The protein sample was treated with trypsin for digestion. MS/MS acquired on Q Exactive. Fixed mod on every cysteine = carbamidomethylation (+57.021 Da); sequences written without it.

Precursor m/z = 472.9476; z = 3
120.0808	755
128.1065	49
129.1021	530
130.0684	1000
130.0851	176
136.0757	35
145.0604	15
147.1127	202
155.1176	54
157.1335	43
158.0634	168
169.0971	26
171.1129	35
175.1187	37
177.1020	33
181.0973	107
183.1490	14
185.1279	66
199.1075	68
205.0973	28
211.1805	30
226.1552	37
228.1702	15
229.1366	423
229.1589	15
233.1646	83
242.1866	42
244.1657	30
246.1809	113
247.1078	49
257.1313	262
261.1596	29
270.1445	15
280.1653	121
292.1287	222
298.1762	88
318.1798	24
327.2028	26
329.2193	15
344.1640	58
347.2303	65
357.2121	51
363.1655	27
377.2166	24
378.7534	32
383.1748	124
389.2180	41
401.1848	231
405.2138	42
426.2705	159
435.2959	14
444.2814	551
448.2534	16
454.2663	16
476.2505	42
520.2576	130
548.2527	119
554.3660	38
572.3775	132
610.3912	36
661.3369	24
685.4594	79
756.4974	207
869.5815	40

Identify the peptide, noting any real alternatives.
* (+26)-MVSGFIALKPTVK	highly likely

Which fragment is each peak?
immonium F 120.0808; y1-18 129.1021; a1 130.0684; y1-17 130.0851; SG internal 145.0604; y1 147.1127; IA-28 internal 157.1335; b1 158.0634; PT-28 internal 171.1129; GF-28 internal 177.1020; PT-18 internal 181.0973; IA internal 185.1279; PT internal 199.1075; GF internal 205.0973; KP internal 226.1552; y2-18 228.1702; a2 229.1366; FI-28 internal 233.1646; LK internal 242.1866; y2 246.1809; b2 257.1313; FI internal 261.1596; PTV-18 internal 280.1653; SGF internal 292.1287; PTV internal 298.1762; GFI internal 318.1798; KPT internal 327.2028; y3-18 329.2193; b3 344.1640; y3 347.2303; y7^2+ 378.7534; b4-18 383.1748; GFIA internal 389.2180; b4 401.1848; SGFI internal 405.2138; y4-18 426.2705; y8^2+ 435.2959; y4 444.2814; a5 520.2576; b5 548.2527; y5-18 554.3660; y5 572.3775; b6 661.3369; y6 685.4594; y7 756.4974; y8 869.5815

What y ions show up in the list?
y1, y2, y3, y4, y5, y6, y7 and y8.

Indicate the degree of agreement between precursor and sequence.
Calculated m/z: 472.9476; error: -0.1 ppm.

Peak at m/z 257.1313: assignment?
m/z 257.1313 = b2; the first 2 residues (MV), charge 1+.

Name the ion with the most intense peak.
m/z: 130.0684 | Ion: a1 | Description: the first residue (M), charge 1+, minus CO